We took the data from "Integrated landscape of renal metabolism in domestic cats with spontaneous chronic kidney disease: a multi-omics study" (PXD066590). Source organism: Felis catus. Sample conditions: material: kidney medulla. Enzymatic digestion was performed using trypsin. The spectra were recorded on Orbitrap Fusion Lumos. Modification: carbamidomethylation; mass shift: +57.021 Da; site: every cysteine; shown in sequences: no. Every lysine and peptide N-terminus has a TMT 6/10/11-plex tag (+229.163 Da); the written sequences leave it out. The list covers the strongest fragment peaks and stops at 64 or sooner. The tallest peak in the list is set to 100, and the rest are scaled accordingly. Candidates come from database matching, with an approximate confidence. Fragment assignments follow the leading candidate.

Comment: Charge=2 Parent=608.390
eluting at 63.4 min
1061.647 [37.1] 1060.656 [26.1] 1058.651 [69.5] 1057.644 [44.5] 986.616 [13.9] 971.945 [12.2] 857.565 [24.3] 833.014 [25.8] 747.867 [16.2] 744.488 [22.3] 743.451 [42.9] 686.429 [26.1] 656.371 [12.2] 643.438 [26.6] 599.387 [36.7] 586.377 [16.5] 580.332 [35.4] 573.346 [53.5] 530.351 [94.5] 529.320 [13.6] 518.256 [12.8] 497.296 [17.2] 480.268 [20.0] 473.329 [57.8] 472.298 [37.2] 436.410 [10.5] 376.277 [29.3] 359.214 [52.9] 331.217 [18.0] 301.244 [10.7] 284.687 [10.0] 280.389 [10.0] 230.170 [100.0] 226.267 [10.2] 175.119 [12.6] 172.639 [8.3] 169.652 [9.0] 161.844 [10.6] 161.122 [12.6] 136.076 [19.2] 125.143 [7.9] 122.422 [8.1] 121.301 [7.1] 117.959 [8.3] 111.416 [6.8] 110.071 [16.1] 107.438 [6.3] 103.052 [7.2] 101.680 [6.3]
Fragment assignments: 376.277 [y1+] | 473.329 [y2+] | 530.351 [y3+] | 643.438 [y4+] | 744.488 [y5+] | 857.565 [y6+] | 359.214 [b1+] | 472.298 [b2+] | 573.346 [b3+] | 686.429 [b4+] | 743.451 [b5+] | 331.217 [a1+] | 599.387 [parent-H2O++] | 230.170 [intact tag]
Match: ELTIGPK (99%)
PTMs: only the fixed ones | Elemental formula: C50[13C]8H100N10[15N]2O15 | Theoretical neutral mass: 1214.7640 Da | Matched intensity: 52% | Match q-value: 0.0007 | Protein: Protein S100 (S100A6, A0ABI7WQN5) | Residues: 41-47 | Protein's organism: Felis catus